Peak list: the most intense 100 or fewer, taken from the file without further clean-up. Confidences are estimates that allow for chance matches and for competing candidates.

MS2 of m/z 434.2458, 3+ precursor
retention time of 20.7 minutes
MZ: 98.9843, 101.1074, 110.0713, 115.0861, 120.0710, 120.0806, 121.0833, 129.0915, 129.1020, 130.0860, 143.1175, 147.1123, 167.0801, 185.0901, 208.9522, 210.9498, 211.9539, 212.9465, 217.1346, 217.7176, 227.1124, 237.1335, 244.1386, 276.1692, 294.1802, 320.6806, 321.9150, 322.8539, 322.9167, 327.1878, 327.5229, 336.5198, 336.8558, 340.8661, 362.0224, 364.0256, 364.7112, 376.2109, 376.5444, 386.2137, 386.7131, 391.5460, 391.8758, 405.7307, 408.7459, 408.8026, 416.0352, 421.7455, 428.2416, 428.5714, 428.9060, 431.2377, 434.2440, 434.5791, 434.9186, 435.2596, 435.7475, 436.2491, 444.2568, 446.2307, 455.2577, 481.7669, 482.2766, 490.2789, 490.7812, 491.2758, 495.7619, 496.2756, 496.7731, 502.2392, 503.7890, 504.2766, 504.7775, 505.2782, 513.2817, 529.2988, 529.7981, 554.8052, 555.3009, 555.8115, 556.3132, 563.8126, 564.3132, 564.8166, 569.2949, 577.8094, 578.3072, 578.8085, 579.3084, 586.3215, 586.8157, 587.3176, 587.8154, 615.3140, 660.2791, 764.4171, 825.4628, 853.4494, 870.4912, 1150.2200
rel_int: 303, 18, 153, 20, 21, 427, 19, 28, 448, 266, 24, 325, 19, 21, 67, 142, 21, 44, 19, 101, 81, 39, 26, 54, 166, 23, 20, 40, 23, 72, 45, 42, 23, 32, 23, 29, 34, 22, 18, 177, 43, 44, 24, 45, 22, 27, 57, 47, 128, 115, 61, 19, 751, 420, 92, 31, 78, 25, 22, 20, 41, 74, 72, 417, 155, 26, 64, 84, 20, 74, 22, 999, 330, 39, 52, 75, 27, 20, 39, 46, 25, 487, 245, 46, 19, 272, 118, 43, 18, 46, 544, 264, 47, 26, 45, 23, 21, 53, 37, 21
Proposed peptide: SRGSNLRVHFK (prob. 99%)
Modified residues: none; Formula: C56H93N21O15; Theoretical neutral mass: 1299.7160 Da; Mass error: -0.3 ppm; Explained intensity: 55%; Bonds covered: 7 of 10; Observed mass: 1299.716 Da; Residues the ladder does not order: S1-R2, G3-N5
Labelled peaks: 101.1074 is immonium K | 110.0713 is immonium H | 120.0806 is immonium F | 121.0833 is immonium F isotope | 129.1020 is y1-H2O | 130.0860 is y1-NH3 | 147.1123 is y1 | 227.1124 is b2-NH3 | 237.1335 is int. VH | 244.1386 is b2 | 276.1692 is y2-H2O | 294.1802 is y2 | 386.2137 is b7++ | 386.7131 is b7++ isotope | 428.2416 is parent-H2O+++ | 431.2377 is y3 | 434.2440 is parent+++ | 434.5791 is parent+++ isotope | 495.7619 is b9-NH3++ | 502.2392 is b5 | 504.2766 is b9++ | 504.7775 is b9++ isotope | 505.2782 is b9++ 2nd isotope | 513.2817 is y4-NH3 | 529.2988 is y9++ | 529.7981 is y9++ isotope | 569.2949 is b10-NH3++ | 577.8094 is b10++ | 578.3072 is b10++ isotope | 578.8085 is b10++ 2nd isotope | 579.3084 is b10++ 3rd isotope | 615.3140 is b6 | 853.4494 is b8-NH3 | 870.4912 is b8

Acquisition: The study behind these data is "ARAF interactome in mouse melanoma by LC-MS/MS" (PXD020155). organism=Mus musculus. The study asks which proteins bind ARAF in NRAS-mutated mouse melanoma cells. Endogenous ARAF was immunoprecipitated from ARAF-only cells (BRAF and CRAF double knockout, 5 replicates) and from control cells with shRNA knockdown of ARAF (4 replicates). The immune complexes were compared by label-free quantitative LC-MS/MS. NP40 lysis; anti-ARAF immunoprecipitation with protein-A magnetic beads; on-bead trypsin/LysC digestion; C18 StageTip desalting; nanoLC on a 50 cm C18 column; Q Exactive HF-X, data-dependent top-20 HCD, label-free. Sample conditions: strain: NRAS-mutated mouse melanoma cells; material: cultured melanoma cells; medium: HAM F-12 with 10% fetal bovine serum; extract: anti-ARAF immunoprecipitation, on-bead tryptic digest. Peptides were produced with trypsin as the protease. Spectra were acquired by HCD fragmentation; the instrument was Q Exactive HF-X.